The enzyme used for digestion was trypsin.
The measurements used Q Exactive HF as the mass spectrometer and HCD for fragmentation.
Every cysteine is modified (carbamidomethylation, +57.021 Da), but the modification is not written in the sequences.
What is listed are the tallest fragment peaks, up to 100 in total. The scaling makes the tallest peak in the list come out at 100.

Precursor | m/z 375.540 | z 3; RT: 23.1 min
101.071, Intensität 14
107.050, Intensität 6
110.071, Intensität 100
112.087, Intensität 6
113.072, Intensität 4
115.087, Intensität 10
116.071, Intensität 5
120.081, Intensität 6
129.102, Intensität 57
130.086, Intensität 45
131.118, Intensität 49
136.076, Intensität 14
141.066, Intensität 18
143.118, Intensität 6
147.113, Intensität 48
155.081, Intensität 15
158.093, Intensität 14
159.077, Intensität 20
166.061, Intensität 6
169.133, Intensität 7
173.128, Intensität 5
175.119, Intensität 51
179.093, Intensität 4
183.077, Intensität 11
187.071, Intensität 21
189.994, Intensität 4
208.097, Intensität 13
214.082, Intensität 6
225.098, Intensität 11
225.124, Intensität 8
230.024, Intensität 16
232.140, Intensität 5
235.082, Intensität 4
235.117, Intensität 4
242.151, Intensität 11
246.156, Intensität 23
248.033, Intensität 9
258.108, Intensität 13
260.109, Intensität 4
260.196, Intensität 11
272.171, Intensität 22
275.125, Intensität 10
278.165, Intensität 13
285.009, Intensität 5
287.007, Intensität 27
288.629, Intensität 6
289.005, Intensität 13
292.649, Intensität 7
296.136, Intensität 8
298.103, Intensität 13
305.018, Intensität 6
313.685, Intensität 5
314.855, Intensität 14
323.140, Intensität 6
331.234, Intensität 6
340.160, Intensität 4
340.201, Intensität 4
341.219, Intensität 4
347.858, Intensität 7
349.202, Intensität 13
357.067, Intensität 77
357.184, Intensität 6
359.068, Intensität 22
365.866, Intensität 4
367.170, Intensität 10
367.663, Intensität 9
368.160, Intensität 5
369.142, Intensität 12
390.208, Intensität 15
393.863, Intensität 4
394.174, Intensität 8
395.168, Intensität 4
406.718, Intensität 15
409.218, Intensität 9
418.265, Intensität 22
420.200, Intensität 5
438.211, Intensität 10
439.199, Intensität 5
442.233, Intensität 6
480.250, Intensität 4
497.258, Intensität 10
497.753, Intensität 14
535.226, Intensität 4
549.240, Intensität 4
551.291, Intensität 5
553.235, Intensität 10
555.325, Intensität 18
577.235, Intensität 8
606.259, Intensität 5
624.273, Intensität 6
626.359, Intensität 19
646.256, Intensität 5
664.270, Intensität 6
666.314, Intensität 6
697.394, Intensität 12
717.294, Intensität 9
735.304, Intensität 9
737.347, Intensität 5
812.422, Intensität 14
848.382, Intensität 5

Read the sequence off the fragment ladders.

The precursor has m/z 375.540 and charge 3+, which gives a neutral mass of 1123.598 Da.

y ions read from the C-terminal end; the starting point is water plus a proton (19.018):
y1 147.113: +128.095 = K
y2 260.196: +113.083 = L/I
y3 331.234: +71.038 = A
y4 418.265: +87.031 = S
y5 555.325: +137.060 = H
y6 626.359: +71.034 = A
y7 697.394: +71.035 = A
y8 812.422: +115.028 = D
Taking the last y ion from MH+ leaves 312.18 = a gap consistent with R + R

These singly charged ions give only part of the sequence: {312.18}DAAHSALK. Read L as L or I.

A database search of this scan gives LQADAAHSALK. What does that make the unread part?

- LQA: calculated 312.180, observed 312.18
Its calculated mass is 1123.599 Da, and the precursor gives 1123.598.

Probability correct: 0.99
Interpreted peaks: {"immonium H": 110.071, "y1-18": 129.102, "y1": 147.113, "y1-17": 130.086, "y4": 418.265, "y6": 626.359, "y5": 555.325, "y8^2": 406.718, "immonium Q": 101.071, "y8": 812.422, "y10-17^2": 497.753, "y5^2": 278.165, "internal ADA": 258.108, "y7^2": 349.202, "y7": 697.394, "b2": 242.151, "y2": 260.196, "y10-18^2": 497.258, "internal AAHS": 367.170, "internal HSAL": 409.218, "b2-17": 225.124, "internal AHS": 296.136, "y9^2": 442.233, "y3": 331.234, "y6^2": 313.685, "b9-17": 848.382, "internal DAAH": 395.168, "y7-18^2": 340.201}